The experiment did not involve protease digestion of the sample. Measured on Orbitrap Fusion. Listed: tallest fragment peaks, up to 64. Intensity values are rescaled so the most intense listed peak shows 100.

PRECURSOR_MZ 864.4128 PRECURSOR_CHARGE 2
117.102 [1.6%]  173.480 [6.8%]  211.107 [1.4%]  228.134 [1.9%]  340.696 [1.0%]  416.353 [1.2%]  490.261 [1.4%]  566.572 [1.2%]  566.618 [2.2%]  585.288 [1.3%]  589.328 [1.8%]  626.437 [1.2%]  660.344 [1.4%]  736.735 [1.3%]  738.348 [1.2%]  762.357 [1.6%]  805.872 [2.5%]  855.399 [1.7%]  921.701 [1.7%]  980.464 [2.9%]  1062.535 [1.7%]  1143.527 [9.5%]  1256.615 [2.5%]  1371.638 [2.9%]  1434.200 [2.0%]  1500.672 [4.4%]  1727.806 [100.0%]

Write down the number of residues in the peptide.
Residues: 14.

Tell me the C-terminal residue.
Valine, written V.

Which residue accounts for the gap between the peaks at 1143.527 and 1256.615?
The two peaks differ by 113.088; this matches leucine or isoleucine (L/I), residue mass 113.084.

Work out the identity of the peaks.
490.261 (y4+) | 589.328 (y5+) | 980.464 (y8+) | 1143.527 (y9+) | 1256.615 (y10+) | 1371.638 (y11+) | 1500.672 (y12+) | 228.134 (b2+) | 585.288 (b5+) | 762.357 (b12++) | 805.872 (b13++) | 211.107 (b2-NH3+) | 855.399 (p-H2O++) | 1727.806 (p+)

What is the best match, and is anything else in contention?
1. VQEDIYDEFVERSV: 99%

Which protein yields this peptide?
Aldehyde dehydrogenase, mitochondrial (ALDH2, P05091), residues 327 to 340.

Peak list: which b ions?
b2, b5, b12 and b13.